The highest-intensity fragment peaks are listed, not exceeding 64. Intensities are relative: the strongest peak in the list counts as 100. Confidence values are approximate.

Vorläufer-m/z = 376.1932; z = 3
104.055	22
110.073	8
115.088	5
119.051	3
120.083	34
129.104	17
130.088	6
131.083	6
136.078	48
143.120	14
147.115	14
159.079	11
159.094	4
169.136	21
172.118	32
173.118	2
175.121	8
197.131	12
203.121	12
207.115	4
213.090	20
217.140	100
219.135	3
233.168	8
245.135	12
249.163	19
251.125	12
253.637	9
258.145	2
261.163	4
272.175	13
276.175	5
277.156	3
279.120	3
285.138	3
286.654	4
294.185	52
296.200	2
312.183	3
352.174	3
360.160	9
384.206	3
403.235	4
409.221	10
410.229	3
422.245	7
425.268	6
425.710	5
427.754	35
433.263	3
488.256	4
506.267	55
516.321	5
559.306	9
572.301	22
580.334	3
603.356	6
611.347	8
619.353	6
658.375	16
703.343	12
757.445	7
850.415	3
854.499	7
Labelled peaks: 104.06 -> imm(M) | 110.07 -> imm(H) | 120.08 -> imm(F) | 136.08 -> imm(Y) | 175.12 -> y1+ | 249.16 -> a2+ | 272.18 -> y2+ | 277.16 -> b2+ | 286.65 -> y4++ | 352.17 -> y5++ | 425.71 -> y6++ | 572.30 -> y4+ | 703.34 -> y5+ | 850.42 -> y6+
Hits:
#1 YIFMYHPR (high)
Elemental formula: C55H75N13O11S | Precursor error: +13.1 ppm | Matched intensity: 25% | Cleavages seen: 5 of 7 | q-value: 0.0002 | Protein: Arginine deiminase (arcA, A0AAW8RAT9) | Observed mass: 1125.558 Da | Stretches of unproven order: Y1-I2, Y5-H6
Probable co-eluting peptide: TGLPVVHFQK [z=3] - 147.12 -> y1+ | 159.08 -> b2+ | 422.25 -> y3+ | 559.31 -> y4+ | 658.38 -> y5+ | 757.45 -> y6+ | 854.50 -> y7+

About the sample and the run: Sample details: material: bacterial cells; medium: meat simulation medium; time: exponential growth phase. Peptides were generated by digestion with trypsin. Fragmentation by HCD; spectra measured on Q Exactive HF-X.